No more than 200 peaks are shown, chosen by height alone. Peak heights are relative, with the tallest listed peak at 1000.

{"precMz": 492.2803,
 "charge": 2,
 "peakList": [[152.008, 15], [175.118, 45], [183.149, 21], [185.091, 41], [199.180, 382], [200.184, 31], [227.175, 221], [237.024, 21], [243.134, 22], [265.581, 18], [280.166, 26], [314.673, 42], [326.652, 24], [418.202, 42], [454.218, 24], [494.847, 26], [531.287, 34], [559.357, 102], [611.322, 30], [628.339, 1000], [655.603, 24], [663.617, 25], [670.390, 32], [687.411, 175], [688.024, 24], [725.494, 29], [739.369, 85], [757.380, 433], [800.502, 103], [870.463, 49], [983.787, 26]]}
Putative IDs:
* LLEPLNER | 0.99
Elemental formula: C43H74N12O14
Error: +1.3 ppm
Share of listed intensity explained: 75%
Bonds covered: 6 of 7
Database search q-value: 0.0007
Taxon: Homo sapiens
Neutral mass: 982.546 Da
Stretches of unproven order: N6-E7
Matched peaks:
175.118 → y1
199.180 → a2
200.184 → a2 isotope
227.175 → b2
243.134 → int LE
314.673 → y5++
418.202 → y3
531.287 → y4
628.339 → y5
739.369 → y6-H2O
757.380 → y6
870.463 → y7

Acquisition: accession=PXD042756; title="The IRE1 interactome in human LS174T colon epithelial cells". Origin (species): Homo sapiens. Sample conditions: strain: LS174T; material: colon epithelial cell line. The protease here was trypsin. Analysis was carried out on Q Exactive. Fragment peaks have been charge-reduced to 1+ wherever their charge could be determined.